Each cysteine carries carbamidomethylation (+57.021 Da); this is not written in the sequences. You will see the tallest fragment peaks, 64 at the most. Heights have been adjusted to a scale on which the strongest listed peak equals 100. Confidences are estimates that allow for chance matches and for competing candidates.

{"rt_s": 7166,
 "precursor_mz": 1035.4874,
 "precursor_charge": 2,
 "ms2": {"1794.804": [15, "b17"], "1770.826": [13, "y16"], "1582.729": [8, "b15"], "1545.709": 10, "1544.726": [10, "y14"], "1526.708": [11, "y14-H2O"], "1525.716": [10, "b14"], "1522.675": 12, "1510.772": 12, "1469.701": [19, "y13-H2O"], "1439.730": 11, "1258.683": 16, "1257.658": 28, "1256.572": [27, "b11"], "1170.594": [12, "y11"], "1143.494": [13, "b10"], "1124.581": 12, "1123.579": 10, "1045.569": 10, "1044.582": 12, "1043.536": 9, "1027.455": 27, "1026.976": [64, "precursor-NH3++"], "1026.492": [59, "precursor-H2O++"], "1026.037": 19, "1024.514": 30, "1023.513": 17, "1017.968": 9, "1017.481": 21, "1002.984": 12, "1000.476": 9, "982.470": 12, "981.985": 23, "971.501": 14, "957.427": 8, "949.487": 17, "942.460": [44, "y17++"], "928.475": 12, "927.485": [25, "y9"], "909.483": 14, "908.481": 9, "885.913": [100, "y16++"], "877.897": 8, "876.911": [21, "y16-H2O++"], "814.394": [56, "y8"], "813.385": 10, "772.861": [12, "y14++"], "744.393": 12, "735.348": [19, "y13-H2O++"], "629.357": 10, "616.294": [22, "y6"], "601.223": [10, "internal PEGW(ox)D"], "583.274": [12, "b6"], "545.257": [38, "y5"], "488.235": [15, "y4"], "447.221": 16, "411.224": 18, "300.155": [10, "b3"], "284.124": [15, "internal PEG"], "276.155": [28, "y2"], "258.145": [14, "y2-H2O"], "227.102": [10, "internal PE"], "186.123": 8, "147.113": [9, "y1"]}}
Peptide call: GELPEGW(ox)DKDLPTAGPDEK - 0.75
Precursor neutral mass: 2068.960 Da

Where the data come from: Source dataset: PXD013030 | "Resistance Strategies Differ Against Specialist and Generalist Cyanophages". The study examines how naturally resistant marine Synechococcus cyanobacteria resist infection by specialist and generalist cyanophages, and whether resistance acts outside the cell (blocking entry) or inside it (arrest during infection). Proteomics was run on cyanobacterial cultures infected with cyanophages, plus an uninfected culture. The proteins were cleaved with trypsin. Setup: Q Exactive, HCD.